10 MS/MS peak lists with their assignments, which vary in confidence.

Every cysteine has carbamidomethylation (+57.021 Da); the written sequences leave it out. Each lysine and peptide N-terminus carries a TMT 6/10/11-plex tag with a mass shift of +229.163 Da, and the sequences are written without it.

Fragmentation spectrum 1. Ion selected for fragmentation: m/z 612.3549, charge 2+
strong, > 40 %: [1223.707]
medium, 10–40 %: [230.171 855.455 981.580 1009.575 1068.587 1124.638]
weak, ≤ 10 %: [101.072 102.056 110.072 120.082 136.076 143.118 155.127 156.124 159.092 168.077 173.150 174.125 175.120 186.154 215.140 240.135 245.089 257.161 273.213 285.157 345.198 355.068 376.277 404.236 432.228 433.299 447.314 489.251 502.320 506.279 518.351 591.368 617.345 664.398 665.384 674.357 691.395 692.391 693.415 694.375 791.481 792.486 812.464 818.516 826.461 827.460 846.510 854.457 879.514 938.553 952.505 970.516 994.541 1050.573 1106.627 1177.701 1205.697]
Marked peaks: 1223.707 is precursor, 230.171 is whole tag, 981.580 is a5, 1009.575 is b5, 846.510 is b4, 345.198 is b1, 215.140 is y2, 879.514 is y6, 818.516 is a4, 432.228 is b2, 136.076 is Imm-Y, 1106.627 is b6, 792.486 is y5, 404.236 is a2, 489.251 is b3
Candidate: DSGKYPV
How sure: 75%
Measured neutral mass: 1222.695 Da

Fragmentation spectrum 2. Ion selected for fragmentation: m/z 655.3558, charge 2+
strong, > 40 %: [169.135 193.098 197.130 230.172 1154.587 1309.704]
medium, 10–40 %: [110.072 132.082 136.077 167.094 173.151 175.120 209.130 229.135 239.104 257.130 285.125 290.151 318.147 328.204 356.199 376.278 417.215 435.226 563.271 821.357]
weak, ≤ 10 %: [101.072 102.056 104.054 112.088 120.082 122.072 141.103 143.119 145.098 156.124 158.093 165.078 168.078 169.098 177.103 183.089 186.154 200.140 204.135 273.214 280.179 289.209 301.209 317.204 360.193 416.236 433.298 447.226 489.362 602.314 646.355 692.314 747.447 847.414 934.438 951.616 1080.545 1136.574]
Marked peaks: 1309.704 is precursor, 230.172 is whole tag, 376.278 is y1, 563.271 is b3, 821.357 is b5, 747.447 is y4, 489.362 is y2, 317.204 is b1, 104.054 is Imm-M, 934.438 is b6, 102.056 is Imm-E, 692.314 is b4, 646.355 is precursor-H2O²⁺, 289.209 is a1
Candidate: SMDQ[Deamidated]EIK
How sure: 70%
Measured neutral mass: 1308.697 Da

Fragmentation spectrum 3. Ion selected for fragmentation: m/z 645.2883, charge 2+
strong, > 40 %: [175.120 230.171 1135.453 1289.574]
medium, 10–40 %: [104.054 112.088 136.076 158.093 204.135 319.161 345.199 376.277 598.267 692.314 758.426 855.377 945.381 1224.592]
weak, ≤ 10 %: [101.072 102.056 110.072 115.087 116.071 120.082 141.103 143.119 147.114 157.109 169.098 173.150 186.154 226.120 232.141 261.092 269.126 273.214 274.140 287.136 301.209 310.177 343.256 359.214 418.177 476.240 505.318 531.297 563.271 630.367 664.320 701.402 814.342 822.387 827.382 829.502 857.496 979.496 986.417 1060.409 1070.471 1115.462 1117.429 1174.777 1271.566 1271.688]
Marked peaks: 1289.574 is precursor, 175.120 is y1, 230.171 is whole tag, 692.314 is b4, 136.076 is Imm-Y, 855.377 is b5, 945.381 is y7, 345.199 is b1, 104.054 is Imm-M, 158.093 is y1-NH3, 598.267 is y4, 112.088 is Imm-R-NH3, 102.056 is Imm-E, 664.320 is a4, 563.271 is b3, 986.417 is b6, 827.382 is a5, 287.136 is y2-NH3, 814.342 is y6, 476.240 is b2, 1115.462 is b7, 418.177 is y3-NH3, 157.109 is y1-H2O
Candidate: DMSEYMER
How sure: 99%
Calculated monoisotopic mass: 1288.5631 Da | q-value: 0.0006 | Measured neutral mass: 1288.562 Da | Cleavage: one end was not made by the enzyme

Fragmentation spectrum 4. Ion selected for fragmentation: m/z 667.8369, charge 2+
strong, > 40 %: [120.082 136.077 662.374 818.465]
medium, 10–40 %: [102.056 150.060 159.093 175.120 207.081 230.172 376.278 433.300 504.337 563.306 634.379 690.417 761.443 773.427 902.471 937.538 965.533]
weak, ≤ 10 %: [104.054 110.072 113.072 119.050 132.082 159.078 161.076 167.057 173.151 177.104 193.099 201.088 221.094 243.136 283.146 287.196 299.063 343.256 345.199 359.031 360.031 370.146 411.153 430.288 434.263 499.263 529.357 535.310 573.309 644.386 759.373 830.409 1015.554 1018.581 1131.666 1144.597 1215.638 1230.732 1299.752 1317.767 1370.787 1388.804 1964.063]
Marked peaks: 136.077 is Imm-Y, 120.082 is Imm-F, 818.465 is b6, 662.374 is b4, 563.306 is b3, 230.172 is whole tag, 761.443 is b5, 965.533 is b7, 150.060 is y1, 937.538 is a7, 207.081 is y2, 102.056 is Imm-E, 634.379 is a4, 221.094 is internal-YG, 104.054 is Imm-M, 535.310 is a3, 434.263 is b2, 370.146 is y3, 287.196 is b1, 193.099 is internal-YG-CO
Candidate: GFEVVGFYGM
How sure: 99%
Calculated monoisotopic mass: 1333.6580 Da | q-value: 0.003 | Source protein: Probable extra-cytoplasmic solute receptor (H16_B0766, Q0K361) | Protein positions: 257-266 | Measured neutral mass: 1333.659 Da | Cleavage: one end was not made by the enzyme

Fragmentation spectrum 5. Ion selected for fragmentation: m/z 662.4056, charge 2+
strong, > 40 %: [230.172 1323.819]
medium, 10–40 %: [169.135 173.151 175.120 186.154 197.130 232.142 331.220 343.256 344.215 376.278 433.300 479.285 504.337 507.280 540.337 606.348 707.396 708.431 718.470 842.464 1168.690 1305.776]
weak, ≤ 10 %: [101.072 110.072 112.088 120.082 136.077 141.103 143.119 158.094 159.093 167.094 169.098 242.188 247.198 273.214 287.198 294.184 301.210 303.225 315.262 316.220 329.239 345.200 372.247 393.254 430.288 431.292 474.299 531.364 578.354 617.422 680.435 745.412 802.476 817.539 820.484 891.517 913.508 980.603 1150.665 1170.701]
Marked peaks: 230.172 is whole tag, 1323.819 is precursor, 344.215 is b1, 507.280 is b2, 376.278 is y1, 718.470 is y5, 504.337 is y3, 433.300 is y2, 606.348 is b3, 479.285 is a2, 707.396 is b4, 617.422 is y4, 820.484 is b5, 136.077 is Imm-Y, 817.539 is y6, 891.517 is b6, 316.220 is a1, 578.354 is a3, 980.603 is y7, 802.476 is b5-H2O
Candidate: NYVTLAGK
How sure: 99%
Calculated monoisotopic mass: 1322.7964 Da | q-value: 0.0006 | Source protein: Lytic transglycosylase domain-containing protein (H16_A0250, Q0KF19) | Protein positions: 218-225 | Measured neutral mass: 1322.797 Da | Cleavage: one end was not made by the enzyme

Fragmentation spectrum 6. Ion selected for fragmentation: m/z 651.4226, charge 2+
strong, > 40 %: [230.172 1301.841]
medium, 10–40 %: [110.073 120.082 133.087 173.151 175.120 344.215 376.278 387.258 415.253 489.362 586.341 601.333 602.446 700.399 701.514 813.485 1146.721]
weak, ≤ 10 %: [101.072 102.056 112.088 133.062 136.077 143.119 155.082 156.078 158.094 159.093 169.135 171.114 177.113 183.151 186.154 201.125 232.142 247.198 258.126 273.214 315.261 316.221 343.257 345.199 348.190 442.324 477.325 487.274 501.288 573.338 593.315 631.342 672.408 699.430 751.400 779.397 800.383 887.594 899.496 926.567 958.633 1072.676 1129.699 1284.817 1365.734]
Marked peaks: 1301.841 is precursor, 230.172 is whole tag, 376.278 is y1, 601.333 is b3, 344.215 is b1, 415.253 is b2, 700.399 is b4, 602.446 is y3, 489.362 is y2, 813.485 is b5, 701.514 is y4, 387.258 is a2, 159.093 is Imm-W, 573.338 is a3, 887.594 is y5, 926.567 is b6, 316.221 is a1, 958.633 is y6, 672.408 is a4
Candidate: NAWVLLK
How sure: 99%
Calculated monoisotopic mass: 1300.8273 Da | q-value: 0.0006 | Source protein: O-succinylhomoserine sulfhydrylase (metB, Q0K8I3) | Protein positions: 251-257 | Measured neutral mass: 1300.831 Da | Cleavage: one end was not made by the enzyme

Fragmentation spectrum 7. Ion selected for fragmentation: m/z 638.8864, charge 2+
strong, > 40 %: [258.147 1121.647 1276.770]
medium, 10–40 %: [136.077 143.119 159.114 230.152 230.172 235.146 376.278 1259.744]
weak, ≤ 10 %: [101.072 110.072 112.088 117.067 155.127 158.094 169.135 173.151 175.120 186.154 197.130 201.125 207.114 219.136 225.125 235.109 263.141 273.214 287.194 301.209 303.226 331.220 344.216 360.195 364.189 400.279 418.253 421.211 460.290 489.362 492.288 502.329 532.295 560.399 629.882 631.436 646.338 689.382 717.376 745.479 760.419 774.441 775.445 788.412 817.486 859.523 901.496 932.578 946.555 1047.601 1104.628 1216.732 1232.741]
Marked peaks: 1276.770 is precursor, 230.172 is whole tag, 376.278 is y1, 788.412 is b6, 717.376 is b5, 489.362 is y2, 646.338 is b4, 560.399 is y3, 331.220 is b1, 901.496 is b7, 629.882 is precursor-H2O²⁺, 946.555 is y7, 631.436 is y4, 303.226 is a1, 689.382 is a5, 532.295 is b3, 418.253 is b2, 745.479 is y5, 859.523 is y6, 760.419 is a6
Candidate: TSNNAALK
How sure: 90%
Calculated monoisotopic mass: 1275.7552 Da | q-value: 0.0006 | Source protein: Ferredoxin--NADP reductase 1 (H16_A1199, Q0KCD1) | Protein positions: 348-355 | Measured neutral mass: 1275.758 Da | Cleavage: one end was not made by the enzyme

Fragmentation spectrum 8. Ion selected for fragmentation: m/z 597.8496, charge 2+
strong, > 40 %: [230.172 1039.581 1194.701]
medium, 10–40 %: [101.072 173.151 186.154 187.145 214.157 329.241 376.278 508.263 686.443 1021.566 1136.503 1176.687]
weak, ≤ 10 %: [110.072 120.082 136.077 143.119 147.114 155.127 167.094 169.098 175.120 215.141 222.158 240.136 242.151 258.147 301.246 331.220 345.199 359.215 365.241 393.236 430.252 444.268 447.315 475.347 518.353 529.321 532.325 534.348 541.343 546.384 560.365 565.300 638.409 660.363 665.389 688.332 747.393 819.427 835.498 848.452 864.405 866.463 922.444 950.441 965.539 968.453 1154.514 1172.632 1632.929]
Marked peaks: 230.172 is whole tag, 376.278 is y1, 508.263 is b2, 686.443 is y5, 136.077 is Imm-Y, 447.315 is y2, 747.393 is b5, 393.236 is b1, 365.241 is a1, 518.353 is y3
Candidate: YDPAAAK isolated at M+1
How sure: 98%
Calculated monoisotopic mass: 1192.6858 Da | Measured neutral mass: 1193.685 Da (M+1 peak)

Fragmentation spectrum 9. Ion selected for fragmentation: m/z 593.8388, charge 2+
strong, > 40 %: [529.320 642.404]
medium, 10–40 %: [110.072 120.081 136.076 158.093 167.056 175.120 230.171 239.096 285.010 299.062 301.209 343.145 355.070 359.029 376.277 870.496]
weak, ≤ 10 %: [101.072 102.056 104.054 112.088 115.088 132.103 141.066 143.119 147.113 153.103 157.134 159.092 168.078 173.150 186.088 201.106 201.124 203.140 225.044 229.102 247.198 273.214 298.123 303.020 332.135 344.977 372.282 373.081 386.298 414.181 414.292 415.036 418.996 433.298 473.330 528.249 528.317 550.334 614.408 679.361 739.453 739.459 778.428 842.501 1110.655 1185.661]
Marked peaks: 529.320 is b3, 642.404 is b4, 230.171 is whole tag, 343.145 is internal-PMN, 870.496 is b6, 301.209 is b1, 739.453 is b5, 414.292 is b2, 132.103 is y1, 273.214 is a1, 203.140 is y2, 842.501 is a6, 614.408 is a4, 528.249 is y5-NH3, 386.298 is a2, 414.181 is internal-PMNA, 104.054 is Imm-M
Candidate: AIDLPMNAL
How sure: 99%
Calculated monoisotopic mass: 1185.6630 Da | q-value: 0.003 | Source protein: UDP-N-acetylmuramoylalanine--D-glutamate ligase (murD, Q0K6M2) | Protein positions: 339-347 | Measured neutral mass: 1185.663 Da | Cleavage: one end was not made by the enzyme

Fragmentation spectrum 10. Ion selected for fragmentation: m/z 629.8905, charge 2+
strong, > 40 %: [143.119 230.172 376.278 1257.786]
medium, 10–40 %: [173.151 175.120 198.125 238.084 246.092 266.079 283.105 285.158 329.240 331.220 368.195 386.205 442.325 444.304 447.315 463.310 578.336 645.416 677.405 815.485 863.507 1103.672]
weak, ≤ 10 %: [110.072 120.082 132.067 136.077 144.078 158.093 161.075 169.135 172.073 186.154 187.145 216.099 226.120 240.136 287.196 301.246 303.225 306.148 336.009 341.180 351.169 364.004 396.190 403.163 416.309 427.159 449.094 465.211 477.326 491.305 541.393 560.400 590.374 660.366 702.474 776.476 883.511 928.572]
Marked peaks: 230.172 is whole tag, 376.278 is y1, 331.220 is b1, 815.485 is y5, 444.304 is b2, 416.309 is a2, 303.225 is a1, 491.305 is y2, 590.374 is y3, 883.511 is b6, 928.572 is y6
Candidate: TLPQVDK
How sure: 98%
Calculated monoisotopic mass: 1257.7698 Da | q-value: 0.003 | Source protein: Histidinol dehydrogenase (hisD, Q0K687) | Protein positions: 216-222 | Measured neutral mass: 1257.766 Da | Cleavage: one end was not made by the enzyme

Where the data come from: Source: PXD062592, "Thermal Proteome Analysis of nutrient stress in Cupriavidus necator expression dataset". The sample originates from Cupriavidus necator H16. Enzyme used for proteolysis: trypsin. Instrument: Q Exactive. Where isotope peaks gave a fragment's charge, it was converted to its singly charged m/z.